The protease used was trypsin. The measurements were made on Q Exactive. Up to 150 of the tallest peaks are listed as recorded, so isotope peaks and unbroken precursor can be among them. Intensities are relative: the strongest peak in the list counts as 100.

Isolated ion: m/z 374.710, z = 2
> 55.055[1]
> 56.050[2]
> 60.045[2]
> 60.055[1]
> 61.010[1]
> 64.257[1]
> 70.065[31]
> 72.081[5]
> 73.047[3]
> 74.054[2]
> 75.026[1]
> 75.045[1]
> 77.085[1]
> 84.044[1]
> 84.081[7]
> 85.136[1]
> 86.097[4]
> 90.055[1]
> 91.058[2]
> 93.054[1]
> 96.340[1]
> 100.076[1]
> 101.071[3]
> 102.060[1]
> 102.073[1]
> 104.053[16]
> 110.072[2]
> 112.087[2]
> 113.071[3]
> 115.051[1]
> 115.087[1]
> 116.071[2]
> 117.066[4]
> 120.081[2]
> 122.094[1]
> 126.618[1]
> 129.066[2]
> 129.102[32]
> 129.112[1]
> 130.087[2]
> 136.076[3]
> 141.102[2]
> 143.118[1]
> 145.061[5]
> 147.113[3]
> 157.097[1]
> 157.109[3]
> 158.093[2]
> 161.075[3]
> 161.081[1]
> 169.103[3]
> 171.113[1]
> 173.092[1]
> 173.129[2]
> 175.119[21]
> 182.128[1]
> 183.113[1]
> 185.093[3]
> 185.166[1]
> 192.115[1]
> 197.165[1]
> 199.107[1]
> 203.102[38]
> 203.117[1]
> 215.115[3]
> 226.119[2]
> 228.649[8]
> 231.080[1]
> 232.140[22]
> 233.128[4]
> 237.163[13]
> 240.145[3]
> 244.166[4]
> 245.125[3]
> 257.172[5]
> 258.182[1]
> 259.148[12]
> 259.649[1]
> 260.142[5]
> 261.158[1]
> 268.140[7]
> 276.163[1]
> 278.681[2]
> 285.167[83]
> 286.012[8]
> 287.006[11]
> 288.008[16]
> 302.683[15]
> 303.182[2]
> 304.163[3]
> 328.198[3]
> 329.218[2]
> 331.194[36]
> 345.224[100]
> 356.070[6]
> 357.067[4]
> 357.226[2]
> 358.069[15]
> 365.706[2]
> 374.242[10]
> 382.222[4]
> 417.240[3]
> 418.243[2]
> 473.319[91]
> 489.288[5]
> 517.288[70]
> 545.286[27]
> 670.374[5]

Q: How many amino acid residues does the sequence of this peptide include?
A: Residues: 7.

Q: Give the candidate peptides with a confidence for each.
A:
- SGMKIGR	confident

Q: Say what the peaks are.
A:
  60.045 a(1)
  84.081 immonium K-NH3
  86.097 immonium L/I
  104.053 immonium M
  112.087 immonium R-NH3
  117.066 a(2)
  129.112 immonium R
  143.118 int. IG-CO
  145.061 b(2)
  157.109 y(1)-H2O
  158.093 y(1)-NH3
  171.113 int. IG
  175.119 y(1)
  215.115 y(2)-NH3
  228.649 y(4)-NH3^2
  232.140 y(2)
  237.163 y(4)^2
  260.142 int. MK
  302.683 y(5)^2
  303.182 y(5)^2 isotope
  328.198 y(3)-NH3
  331.194 y(6)^2
  345.224 y(3)
  365.706 parent-H2O^2
  473.319 y(4)

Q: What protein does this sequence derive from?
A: Small ribosomal subunit protein uS11 (Rps14, P62264), residues 122 to 128.

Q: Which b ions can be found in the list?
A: b2.